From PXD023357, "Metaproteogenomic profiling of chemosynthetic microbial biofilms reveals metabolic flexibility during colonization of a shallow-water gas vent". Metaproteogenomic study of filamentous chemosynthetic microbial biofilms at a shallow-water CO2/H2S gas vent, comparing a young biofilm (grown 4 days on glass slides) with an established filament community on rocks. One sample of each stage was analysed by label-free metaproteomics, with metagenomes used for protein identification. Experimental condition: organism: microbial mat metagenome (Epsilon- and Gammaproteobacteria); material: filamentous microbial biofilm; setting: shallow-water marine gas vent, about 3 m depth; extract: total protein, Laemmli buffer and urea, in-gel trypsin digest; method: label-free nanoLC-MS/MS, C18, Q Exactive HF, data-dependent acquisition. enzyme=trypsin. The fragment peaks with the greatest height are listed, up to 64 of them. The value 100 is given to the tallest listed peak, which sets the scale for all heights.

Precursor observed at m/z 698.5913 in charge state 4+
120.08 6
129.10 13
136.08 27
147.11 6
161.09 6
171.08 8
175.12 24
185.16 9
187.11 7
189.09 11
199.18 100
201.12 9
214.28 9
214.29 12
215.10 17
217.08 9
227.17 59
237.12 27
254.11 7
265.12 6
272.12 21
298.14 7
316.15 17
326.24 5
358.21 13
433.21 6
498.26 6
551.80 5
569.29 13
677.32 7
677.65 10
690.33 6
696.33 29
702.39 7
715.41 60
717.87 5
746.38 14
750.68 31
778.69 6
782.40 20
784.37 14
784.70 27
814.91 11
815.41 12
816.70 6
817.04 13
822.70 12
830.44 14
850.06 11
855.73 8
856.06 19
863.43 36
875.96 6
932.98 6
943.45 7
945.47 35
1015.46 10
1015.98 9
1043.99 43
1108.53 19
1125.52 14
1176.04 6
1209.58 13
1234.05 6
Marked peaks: 199.18 (a2); 715.41 (y6); 227.17 (b2); 1043.99 (y21++); 863.43 (y17++); 750.68 (y22+++); 696.33 (y21+++); 784.70 (y23+++ isotope); 136.08 (imm(Y)); 237.12 (int. TY-CO); 175.12 (y1); 856.06 (y25+++ isotope); 215.10 (int. VD); 316.15 (int. VDT); 1125.52 (y22++); 784.37 (y23+++); 746.38 (y15++); 830.44 (y7); 358.21 (y6++); 815.41 (y16++ isotope); 822.70 (y24+++); 814.91 (y16++); 189.09 (int. DT-CO); 677.65 (y20+++ isotope); 217.08 (int. DT); 855.73 (y25+++); 943.45 (y18++); 298.14 (int. VDT-H2O); 677.32 (y20+++); 187.11 (int. VD-CO); 265.12 (int. TY); 1176.04 (y23++); 120.08 (imm(F)); 326.24 (b3); 551.80 (y10++); 717.87 (y14++)
Shortlist:
- IIVDTYGGSC(cam)PHGGGAFSGKDPTKVDR - firm
Modified residues: carbamidomethylation on C10; Molecular formula: C120H187N35O40S; Precursor mass error: -1.2 ppm; Matched intensity: 71%; Bond coverage: 15 of 26; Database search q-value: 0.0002; Stretches of unproven order: G8-S9, G14-F17, S18-K20, P22-D26